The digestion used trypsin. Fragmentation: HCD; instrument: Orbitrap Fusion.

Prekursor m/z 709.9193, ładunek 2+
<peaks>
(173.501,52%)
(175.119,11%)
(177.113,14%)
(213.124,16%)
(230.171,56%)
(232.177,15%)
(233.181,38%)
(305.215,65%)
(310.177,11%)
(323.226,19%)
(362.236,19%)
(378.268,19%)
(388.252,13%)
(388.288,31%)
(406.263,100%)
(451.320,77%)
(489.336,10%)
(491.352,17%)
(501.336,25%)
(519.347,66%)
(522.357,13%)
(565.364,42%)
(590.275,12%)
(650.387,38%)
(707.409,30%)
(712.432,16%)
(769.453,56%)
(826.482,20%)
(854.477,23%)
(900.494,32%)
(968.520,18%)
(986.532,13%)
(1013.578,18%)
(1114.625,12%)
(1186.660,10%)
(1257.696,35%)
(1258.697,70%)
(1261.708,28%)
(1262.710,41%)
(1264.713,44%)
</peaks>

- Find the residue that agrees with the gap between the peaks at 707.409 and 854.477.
  The interval measures 147.068 and matches phenylalanine (F), residue mass 147.068.

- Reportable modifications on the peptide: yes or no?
  Yes, this peptide carries a TMTpro tag on the N-terminus and a TMTpro tag on K7.

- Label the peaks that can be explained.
  * 451.320 = y(1) +K(tmtpro)
* 565.364 = y(2) +N
* 712.432 = y(3) +F
* 769.453 = y(4) +G
* 900.494 = y(5) +M
* 1013.578 = y(6) +I
* 406.263 = b(1) +(tmtpro)-T
* 519.347 = b(2) +I
* 650.387 = b(3) +M
* 707.409 = b(4) +G
* 854.477 = b(5) +F
* 968.520 = b(6) +N
* 501.336 = b(2)-H2O
* 378.268 = a(1)
* 491.352 = a(2)
* 826.482 = a(5)
* 305.215 = tag ion

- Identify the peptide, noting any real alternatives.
  (tmtpro)-TIMGFNK(tmtpro), probability 0.99

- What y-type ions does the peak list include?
  y1, y2, y3, y4, y5 and y6.